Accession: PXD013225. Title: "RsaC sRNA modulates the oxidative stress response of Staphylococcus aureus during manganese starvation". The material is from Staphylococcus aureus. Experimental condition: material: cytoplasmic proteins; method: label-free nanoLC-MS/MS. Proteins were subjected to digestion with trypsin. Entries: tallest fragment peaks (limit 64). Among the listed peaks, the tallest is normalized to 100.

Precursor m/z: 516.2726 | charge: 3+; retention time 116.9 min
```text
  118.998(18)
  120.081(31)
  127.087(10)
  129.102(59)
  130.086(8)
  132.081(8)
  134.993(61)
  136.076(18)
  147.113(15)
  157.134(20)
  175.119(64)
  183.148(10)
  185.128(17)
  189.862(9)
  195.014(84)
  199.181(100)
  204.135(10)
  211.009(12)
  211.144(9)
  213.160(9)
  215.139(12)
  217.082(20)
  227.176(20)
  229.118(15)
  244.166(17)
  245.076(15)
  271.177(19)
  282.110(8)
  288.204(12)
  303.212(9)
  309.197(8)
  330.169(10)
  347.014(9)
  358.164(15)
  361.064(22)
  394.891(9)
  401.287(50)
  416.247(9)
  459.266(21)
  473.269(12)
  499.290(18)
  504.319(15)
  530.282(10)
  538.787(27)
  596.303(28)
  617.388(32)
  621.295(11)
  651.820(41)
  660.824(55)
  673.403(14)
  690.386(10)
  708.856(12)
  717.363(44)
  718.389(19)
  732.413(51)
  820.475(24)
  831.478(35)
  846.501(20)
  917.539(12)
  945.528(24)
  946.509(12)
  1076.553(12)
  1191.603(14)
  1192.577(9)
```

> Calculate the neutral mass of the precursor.
1545.796 Da, calculated as (m/z − 1.00728) × 3.

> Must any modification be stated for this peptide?
No, none to report.

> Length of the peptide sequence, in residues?
12 amino acid residues.

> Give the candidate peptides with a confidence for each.
ILEDMNVDWKKR (99%)

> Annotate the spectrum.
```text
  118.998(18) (?)
  120.081(31) (?)
  127.087(10) (?)
  129.102(59) (?)
  130.086(8) (?)
  132.081(8) (?)
  134.993(61) (?)
  136.076(18) (?)
  147.113(15) (?)
  157.134(20) (?)
  175.119(64) (y1)
  183.148(10) (?)
  185.128(17) (?)
  189.862(9) (?)
  195.014(84) (?)
  199.181(100) (a2)
  204.135(10) (?)
  211.009(12) (?)
  211.144(9) (?)
  213.160(9) (?)
  215.139(12) (?)
  217.082(20) (int. ED-28)
  227.176(20) (b2)
  229.118(15) (?)
  244.166(17) (?)
  245.076(15) (int. ED)
  271.177(19) (?)
  282.110(8) (?)
  288.204(12) (?)
  303.212(9) (y2)
  309.197(8) (y4(2+))
  330.169(10) (?)
  347.014(9) (?)
  358.164(15) (int. LED)
  361.064(22) (?)
  394.891(9) (?)
  401.287(50) (?)
  416.247(9) (y6(2+))
  459.266(21) (?)
  473.269(12) (y7(2+))
  499.290(18) (?)
  504.319(15) (?)
  530.282(10) (y8-17(2+))
  538.787(27) (y8(2+))
  596.303(28) (y9(2+))
  617.388(32) (y4)
  621.295(11) (?)
  651.820(41) (y10-18(2+))
  660.824(55) (y10(2+))
  673.403(14) (?)
  690.386(10) (?)
  708.856(12) (y11-17(2+))
  717.363(44) (y11(2+))
  718.389(19) (?)
  732.413(51) (y5)
  820.475(24) (?)
  831.478(35) (y6)
  846.501(20) (?)
  917.539(12) (?)
  945.528(24) (y7)
  946.509(12) (?)
  1076.553(12) (y8)
  1191.603(14) (y9)
  1192.577(9) (?)
```

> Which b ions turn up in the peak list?
b2.